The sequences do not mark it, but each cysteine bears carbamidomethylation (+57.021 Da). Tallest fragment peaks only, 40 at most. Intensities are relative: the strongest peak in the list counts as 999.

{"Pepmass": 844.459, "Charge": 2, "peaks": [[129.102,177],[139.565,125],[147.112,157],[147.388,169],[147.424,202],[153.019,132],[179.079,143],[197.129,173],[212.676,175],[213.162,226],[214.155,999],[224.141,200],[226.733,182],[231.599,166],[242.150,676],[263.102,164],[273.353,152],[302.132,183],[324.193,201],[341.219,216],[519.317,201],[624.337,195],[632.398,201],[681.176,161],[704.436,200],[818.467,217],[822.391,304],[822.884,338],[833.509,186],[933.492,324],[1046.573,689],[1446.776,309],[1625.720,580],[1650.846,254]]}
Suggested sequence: QIVDSVIDN(+0.98)AISIATK (good, 95%)
Mods: deamidation on N9
Formula: C73H126N18O27
Matched intensity: 56%
Cleavages seen: 8 of 15
Precursor neutral mass: 1686.903 Da
Annotation: 129.102 is y1-18 | 147.112 is y1 | 213.162 is internal IV | 214.155 is a2 | 224.141 is b2-18 | 242.150 is b2 | 324.193 is b3-17 | 341.219 is b3 | 519.317 is y5 | 624.337 is b6-18 | 632.398 is y6 | 818.467 is y8 | 933.492 is y9 | 1046.573 is y10 | 1446.776 is y14

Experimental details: Organisms in this study: Spodoptera frugiperda and Trichoplusia ni. enzyme=trypsin. Fragment m/z values are singly charged equivalents where a charge could be assigned, and as recorded otherwise.